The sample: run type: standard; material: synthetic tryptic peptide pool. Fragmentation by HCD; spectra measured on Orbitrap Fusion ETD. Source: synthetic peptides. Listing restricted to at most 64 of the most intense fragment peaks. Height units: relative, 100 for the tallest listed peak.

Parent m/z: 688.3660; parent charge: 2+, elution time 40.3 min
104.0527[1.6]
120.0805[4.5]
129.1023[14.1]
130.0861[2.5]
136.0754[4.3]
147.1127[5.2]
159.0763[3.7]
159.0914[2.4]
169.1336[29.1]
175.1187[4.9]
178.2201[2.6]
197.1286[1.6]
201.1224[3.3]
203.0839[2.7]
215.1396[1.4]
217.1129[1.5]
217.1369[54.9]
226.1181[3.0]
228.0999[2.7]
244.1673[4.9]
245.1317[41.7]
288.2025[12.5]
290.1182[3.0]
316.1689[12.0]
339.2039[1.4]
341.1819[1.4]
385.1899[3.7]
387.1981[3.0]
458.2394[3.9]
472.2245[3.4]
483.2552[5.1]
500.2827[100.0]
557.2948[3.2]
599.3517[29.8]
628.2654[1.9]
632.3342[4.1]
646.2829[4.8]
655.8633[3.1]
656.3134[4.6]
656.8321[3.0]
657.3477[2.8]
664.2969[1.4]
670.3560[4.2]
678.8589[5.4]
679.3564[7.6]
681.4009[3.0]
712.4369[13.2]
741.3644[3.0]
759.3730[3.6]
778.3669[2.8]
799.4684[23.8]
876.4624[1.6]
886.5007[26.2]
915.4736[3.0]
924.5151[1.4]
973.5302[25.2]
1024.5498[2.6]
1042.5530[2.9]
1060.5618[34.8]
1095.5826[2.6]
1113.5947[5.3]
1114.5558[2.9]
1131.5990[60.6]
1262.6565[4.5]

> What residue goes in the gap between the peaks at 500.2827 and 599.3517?
Subtraction gives 99.0690, which matches the residue mass of valine (V) (99.0684).

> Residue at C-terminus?
Residue: leucine or isoleucine (L/I).

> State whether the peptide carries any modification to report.
No modifications to list.

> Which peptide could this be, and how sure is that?
LMASSSSLVPDRL, probability 0.99

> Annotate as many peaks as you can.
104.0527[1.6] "immonium M"
120.0805[4.5] "?"
129.1023[14.1] "?"
130.0861[2.5] "?"
136.0754[4.3] "?"
147.1127[5.2] "?"
159.0763[3.7] "internal AS"
159.0914[2.4] "?"
169.1336[29.1] "internal VP-CO"
175.1187[4.9] "?"
178.2201[2.6] "?"
197.1286[1.6] "internal VP"
201.1224[3.3] "internal SL"
203.0839[2.7] "internal MA"
215.1396[1.4] "?"
217.1129[1.5] "?"
217.1369[54.9] "a2+"
226.1181[3.0] "?"
228.0999[2.7] "?"
244.1673[4.9] "?"
245.1317[41.7] "b2+"
288.2025[12.5] "y2+"
290.1182[3.0] "internal MAS"
316.1689[12.0] "b3+"
339.2039[1.4] "?"
341.1819[1.4] "?"
385.1899[3.7] "b4-H2O+"
387.1981[3.0] "?"
458.2394[3.9] "?"
472.2245[3.4] "b5-H2O+"
483.2552[5.1] "y4-NH3+"
500.2827[100.0] "y4+"
557.2948[3.2] "y11-H2O++"
599.3517[29.8] "y5+"
628.2654[1.9] "?"
632.3342[4.1] "?"
646.2829[4.8] "b7-H2O+"
655.8633[3.1] "?"
656.3134[4.6] "?"
656.8321[3.0] "?"
657.3477[2.8] "?"
664.2969[1.4] "b7+"
670.3560[4.2] "?"
678.8589[5.4] "?"
679.3564[7.6] "precursor-H2O++"
681.4009[3.0] "?"
712.4369[13.2] "y6+"
741.3644[3.0] "?"
759.3730[3.6] "b8-H2O+"
778.3669[2.8] "?"
799.4684[23.8] "y7+"
876.4624[1.6] "?"
886.5007[26.2] "y8+"
915.4736[3.0] "?"
924.5151[1.4] "?"
973.5302[25.2] "?"
1024.5498[2.6] "?"
1042.5530[2.9] "y10-H2O+"
1060.5618[34.8] "y10+"
1095.5826[2.6] "?"
1113.5947[5.3] "y11-H2O+"
1114.5558[2.9] "?"
1131.5990[60.6] "y11+"
1262.6565[4.5] "?"

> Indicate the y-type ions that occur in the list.
y2, y4, y5, y6, y7, y8, y10 and y11.